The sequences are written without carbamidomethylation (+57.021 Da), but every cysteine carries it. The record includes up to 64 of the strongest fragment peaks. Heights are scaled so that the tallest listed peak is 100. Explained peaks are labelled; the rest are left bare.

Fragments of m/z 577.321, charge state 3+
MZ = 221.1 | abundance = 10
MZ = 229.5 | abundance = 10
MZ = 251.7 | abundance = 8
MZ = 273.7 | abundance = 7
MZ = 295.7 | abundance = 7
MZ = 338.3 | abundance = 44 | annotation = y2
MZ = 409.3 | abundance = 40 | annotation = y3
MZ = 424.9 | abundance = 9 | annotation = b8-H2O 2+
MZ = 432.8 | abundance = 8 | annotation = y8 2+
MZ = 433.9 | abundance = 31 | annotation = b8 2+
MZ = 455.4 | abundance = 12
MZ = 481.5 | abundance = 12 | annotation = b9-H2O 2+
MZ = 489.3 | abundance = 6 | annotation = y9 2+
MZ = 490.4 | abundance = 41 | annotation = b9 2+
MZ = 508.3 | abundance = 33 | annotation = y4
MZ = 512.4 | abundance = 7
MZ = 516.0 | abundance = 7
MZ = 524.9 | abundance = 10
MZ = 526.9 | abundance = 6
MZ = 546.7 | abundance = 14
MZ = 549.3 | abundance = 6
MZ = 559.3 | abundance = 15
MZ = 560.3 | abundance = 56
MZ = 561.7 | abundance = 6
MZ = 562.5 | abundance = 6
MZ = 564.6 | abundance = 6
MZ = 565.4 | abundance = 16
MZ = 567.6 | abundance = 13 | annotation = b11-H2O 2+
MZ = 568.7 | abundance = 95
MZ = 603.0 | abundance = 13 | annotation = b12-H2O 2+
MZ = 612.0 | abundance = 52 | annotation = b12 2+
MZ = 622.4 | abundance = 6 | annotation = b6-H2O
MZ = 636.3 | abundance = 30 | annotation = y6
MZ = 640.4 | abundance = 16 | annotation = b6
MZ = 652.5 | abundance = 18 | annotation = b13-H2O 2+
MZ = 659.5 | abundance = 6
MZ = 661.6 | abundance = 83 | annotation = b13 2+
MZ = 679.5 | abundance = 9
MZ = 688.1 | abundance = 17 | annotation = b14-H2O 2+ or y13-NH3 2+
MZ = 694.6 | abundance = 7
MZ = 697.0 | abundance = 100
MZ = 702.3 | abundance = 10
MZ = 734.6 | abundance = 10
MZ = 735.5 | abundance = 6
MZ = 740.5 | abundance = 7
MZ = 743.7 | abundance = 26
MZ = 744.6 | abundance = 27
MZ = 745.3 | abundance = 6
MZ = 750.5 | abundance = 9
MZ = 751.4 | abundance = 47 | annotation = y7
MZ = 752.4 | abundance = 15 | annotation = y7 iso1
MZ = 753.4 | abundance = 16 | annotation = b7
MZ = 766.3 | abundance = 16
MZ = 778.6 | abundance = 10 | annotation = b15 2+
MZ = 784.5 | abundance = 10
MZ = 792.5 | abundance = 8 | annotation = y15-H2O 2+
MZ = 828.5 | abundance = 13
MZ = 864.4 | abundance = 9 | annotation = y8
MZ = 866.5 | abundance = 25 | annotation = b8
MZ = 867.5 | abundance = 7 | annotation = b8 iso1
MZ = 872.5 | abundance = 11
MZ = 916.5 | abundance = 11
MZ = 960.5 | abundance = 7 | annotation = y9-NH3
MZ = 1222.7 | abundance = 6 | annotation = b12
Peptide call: QLPTAELLLDGAVAYR
Probability correct: 99%
Intensity explained: 51%; Cleavages seen: 9 of 15; Order not shown by the fragments: Q1-E6, G11-A12

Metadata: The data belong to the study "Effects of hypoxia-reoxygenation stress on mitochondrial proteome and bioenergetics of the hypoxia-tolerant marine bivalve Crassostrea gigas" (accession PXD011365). The sample under study is from Magallana gigas. Conditions of this sample: material: gill mitochondria; extract: phosphoprotein-enriched mitochondrial proteins. Proteolytic enzyme: trypsin. The fragment scans are low resolution (about ±0.5 m/z).